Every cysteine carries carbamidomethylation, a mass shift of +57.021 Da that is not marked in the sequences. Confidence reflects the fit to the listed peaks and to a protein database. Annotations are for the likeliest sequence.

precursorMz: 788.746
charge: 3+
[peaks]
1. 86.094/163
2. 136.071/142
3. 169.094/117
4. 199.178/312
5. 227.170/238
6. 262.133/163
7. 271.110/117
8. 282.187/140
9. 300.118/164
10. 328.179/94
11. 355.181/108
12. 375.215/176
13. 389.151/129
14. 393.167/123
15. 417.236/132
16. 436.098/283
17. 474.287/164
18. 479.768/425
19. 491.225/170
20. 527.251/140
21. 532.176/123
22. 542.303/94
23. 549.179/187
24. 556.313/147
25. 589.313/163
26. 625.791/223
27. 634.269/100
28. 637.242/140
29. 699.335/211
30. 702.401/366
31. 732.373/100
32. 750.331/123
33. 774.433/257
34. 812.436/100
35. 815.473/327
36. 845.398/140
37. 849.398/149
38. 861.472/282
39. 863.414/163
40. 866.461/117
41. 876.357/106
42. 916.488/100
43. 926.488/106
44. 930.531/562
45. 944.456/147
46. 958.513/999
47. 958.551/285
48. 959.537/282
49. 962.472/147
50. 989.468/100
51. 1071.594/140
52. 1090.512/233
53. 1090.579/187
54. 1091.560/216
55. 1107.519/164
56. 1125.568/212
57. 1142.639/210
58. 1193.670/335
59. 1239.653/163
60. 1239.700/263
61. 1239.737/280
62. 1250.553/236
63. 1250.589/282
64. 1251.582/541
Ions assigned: 774.433 = y7, 861.472 = y8 +S, 958.513 = y9 +P, 479.768 = y9^2+, 1071.594 = y10 +L, 1142.639 = y11 +A, 1239.700 = y12 +P, 863.414 = b8, 962.472 = b9 +V, 1125.568 = b10 +Y, 845.398 = b8-18, 944.456 = b9-18, 1107.519 = b10-18, 199.178 = a2, 300.118 = int PSD, 86.094 = imm. L/I
Best candidate: LLSSAFDEVYPALPSDVQTAIK
Estimated confidence: 90%
Other candidates: -
Formula: C108H170N24O35 | Explained intensity: 31% | Backbone bonds with an ion: 8 of 21 | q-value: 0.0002 | Taxon: Homo sapiens

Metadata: The specimen is from Homo sapiens. Deep single-shot proteome profiling of a human induced pluripotent stem cell line using a two-meter monolithic silica C18 capillary column without prefractionation. There are no experimental groups; runs appear to be repeated analyses of three samples. Sample conditions: strain: 585A1 induced pluripotent stem cell line; material: cells. The peptides come from proteins digested with trypsin. Instrument for these spectra: TripleTOF 5600.